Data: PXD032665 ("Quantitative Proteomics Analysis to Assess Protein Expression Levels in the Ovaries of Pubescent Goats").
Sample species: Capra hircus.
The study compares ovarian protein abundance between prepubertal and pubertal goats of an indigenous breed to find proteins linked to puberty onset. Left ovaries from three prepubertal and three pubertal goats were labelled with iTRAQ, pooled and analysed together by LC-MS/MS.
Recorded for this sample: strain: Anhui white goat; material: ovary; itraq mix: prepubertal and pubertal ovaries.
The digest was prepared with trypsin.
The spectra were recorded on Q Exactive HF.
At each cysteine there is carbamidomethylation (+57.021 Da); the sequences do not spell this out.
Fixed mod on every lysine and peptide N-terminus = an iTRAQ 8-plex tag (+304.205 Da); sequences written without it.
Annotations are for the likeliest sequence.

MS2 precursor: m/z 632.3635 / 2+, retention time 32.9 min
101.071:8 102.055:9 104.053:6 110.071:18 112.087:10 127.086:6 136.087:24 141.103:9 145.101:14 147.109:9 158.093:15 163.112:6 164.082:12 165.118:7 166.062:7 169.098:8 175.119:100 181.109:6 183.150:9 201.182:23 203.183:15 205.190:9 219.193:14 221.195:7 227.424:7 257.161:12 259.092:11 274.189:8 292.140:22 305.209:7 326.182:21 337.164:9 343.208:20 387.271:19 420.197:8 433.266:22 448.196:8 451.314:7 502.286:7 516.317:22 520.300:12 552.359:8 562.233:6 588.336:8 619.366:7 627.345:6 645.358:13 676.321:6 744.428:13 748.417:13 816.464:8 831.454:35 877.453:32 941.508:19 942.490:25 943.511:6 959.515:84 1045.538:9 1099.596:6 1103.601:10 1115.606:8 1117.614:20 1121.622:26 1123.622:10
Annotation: {"101.071": "imm Q", "102.055": "imm E", "112.087": "imm R-NH3", "158.093": "y1-NH3", "175.119": "y1", "257.161": "y2-NH3", "274.189": "y2", "387.271": "y3", "433.266": "b1", "502.286": "b2-H2O", "516.317": "y4", "520.300": "b2", "619.366": "b3", "627.345": "y5-H2O", "645.358": "y5", "744.428": "y6", "748.417": "b4", "831.454": "y7", "877.453": "b5"}
Hits:
  QSVEEIVR: secure
Calculated mass: 1262.7137 Da
Precursor error: -1.0 ppm
Cleavages seen: 7 of 7
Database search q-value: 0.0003
Precursor neutral mass: 1262.712 Da